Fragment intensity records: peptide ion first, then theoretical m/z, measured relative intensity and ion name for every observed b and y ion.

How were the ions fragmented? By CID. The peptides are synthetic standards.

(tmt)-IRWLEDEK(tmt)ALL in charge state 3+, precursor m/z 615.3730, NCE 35
245.1860;308 (y2)|250.1813;462 (b2 2+)|343.2543;462 (b1)|399.7630;308 (b4 2+)
464.2843;2462 (b5 2+)|499.3554;308 (b2)|521.7978;10000 (b6 2+)|586.3191;2000 (b7 2+)
673.4810;1538 (y4)|685.4347;154 (b3)|751.4324;462 (y10 2+)|764.9481;1231 (b8 2+)
798.5187;308 (b4)|800.4666;1846 (b9 2+)|802.5236;5387 (y5)|857.0086;769 (b10 2+)
917.5505;1077 (y6)|927.5613;154 (b5)|1042.5883;462 (b6)|1046.5931;308 (y7)
1159.6771;154 (y8)

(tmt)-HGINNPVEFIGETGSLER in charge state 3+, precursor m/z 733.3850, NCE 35
304.1616;300 (y2)|326.1924;200 (b4 2+)|367.2291;100 (b1)|383.2139;900 (b5 2+)
417.2456;300 (y3)|424.2506;100 (b2)|431.7403;700 (b6 2+)|481.2745;1000 (b7 2+)
504.2776;900 (y4)|537.3347;600 (b3)|545.7958;2800 (b8 2+)|554.7853;100 (y10 2+)
561.2991;2400 (y5)|619.3300;10000 (b9 2+)|651.3776;300 (b4)|662.3468;3899 (y6)
668.8408;100 (y12 2+)|675.8720;6201 (b10 2+)|704.3828;2900 (b11 2+)|717.3672;500 (y13 2+)
765.4205;900 (b5)|768.9041;1000 (b12 2+)|774.3887;300 (y14 2+)|791.3893;1300 (y7)
819.4279;3101 (b13 2+)|831.4101;700 (y15 2+)|848.4108;7500 (y8)|862.4733;300 (b6)
891.4547;500 (b15 2+)|961.5417;1300 (b7)|1012.5179;900 (b17 2+)|1090.5842;400 (b8)
1108.5634;800 (y10)|1237.6060;700 (y11)

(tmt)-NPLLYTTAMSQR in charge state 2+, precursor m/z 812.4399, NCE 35
303.1775;100 (y2)|344.2131;4600 (b1)|390.2096;300 (y3)|441.2659;900 (b2)
521.2501;400 (y4)|554.3500;2600 (b3)|592.2872;500 (y5)|667.4340;3799 (b4)
693.3348;1000 (y6)|794.3825;2800 (y7)|830.4974;1801 (b5)|931.5450;900 (b6)
957.4459;3999 (y8)|1032.5928;600 (b7)|1070.5299;2300 (y9)|1103.6299;800 (b8)
1183.6140;500 (y10)|1234.6703;900 (b9)|1280.6667;10000 (y11)|1321.7024;100 (b10)
1449.7609;300 (b11)

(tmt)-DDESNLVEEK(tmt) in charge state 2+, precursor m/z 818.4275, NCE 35
345.1971;3201 (b1)|376.2757;5200 (y1)|460.2241;10000 (b2)|505.3183;6499 (y2)
589.2667;4199 (b3)|634.3609;7598 (y3)|646.3326;400 (y9 2+)|676.2987;2000 (b4)
733.4293;5898 (y4)|790.3416;4600 (b5)|846.5134;3101 (y5)|903.4257;7202 (b6)
960.5563;2300 (y6)|1002.4941;7002 (b7)|1047.5884;5000 (y7)|1131.5367;5601 (b8)
1176.6310;6899 (y8)|1260.5793;3899 (b9)|1291.6578;3000 (y9)